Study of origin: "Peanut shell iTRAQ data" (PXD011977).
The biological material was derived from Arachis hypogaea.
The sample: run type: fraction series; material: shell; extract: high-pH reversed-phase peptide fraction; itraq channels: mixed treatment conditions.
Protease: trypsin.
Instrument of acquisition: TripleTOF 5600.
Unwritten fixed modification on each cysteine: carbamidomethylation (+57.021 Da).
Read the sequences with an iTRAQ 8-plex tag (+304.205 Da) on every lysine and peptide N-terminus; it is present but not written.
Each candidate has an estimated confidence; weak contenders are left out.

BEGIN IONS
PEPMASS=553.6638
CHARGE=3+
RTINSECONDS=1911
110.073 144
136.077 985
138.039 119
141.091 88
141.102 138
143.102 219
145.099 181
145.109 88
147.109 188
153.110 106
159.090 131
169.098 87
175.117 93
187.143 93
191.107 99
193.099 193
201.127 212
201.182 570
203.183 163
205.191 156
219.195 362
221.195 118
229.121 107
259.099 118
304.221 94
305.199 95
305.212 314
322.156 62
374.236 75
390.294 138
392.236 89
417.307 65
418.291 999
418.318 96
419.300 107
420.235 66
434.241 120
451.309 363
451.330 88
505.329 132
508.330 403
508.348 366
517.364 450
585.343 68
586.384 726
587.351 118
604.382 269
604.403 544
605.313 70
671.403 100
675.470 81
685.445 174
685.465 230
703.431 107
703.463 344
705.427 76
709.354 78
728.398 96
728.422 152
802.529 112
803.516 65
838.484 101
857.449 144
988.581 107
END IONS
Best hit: IVSVVEGYGK
Conf.: almost certain, 99%
Error: -10.2 ppm; Bonds covered: 8 of 9; Neutral mass: 1657.970 Da; Order taken from the database: G9-K10
Identified fragments: 136.077: imm Y, 305.212: tag ion, 390.294: a1, 418.291: b1, 420.235: y5-H2O++, 508.348: y2, 517.364: b2, 586.384: b3-H2O, 604.403: b3, 671.403: y3, 675.470: a4, 685.465: b4-H2O, 703.463: b4, 728.422: y4, 802.529: b5, 988.581: b7